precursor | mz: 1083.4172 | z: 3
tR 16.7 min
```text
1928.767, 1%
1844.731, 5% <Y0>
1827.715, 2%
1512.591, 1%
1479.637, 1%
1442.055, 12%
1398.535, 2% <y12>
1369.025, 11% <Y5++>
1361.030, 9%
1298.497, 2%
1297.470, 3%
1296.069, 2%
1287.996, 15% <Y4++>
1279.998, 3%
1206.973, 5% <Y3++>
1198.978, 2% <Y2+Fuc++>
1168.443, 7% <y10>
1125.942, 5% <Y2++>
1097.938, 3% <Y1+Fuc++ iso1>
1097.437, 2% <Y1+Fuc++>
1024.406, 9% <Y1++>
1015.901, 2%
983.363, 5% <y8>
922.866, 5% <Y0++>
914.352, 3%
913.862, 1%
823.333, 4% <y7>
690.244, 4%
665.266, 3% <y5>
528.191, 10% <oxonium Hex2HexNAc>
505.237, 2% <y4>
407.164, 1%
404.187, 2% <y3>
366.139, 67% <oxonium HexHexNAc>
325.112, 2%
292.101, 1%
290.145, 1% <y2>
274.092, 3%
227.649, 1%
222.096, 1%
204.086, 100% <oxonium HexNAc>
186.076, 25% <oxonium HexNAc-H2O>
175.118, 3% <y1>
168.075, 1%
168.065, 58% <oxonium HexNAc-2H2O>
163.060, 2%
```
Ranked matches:
1) FANNTEGQC(+57.02)GTC(+57.02)TNDR plus an N-glycan near 1404 Da; its composition is open, probability 90%
Measured neutral mass: 3247.230 Da

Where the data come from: The enzyme used for digestion was trypsin. MS/MS fragmentation: HCD.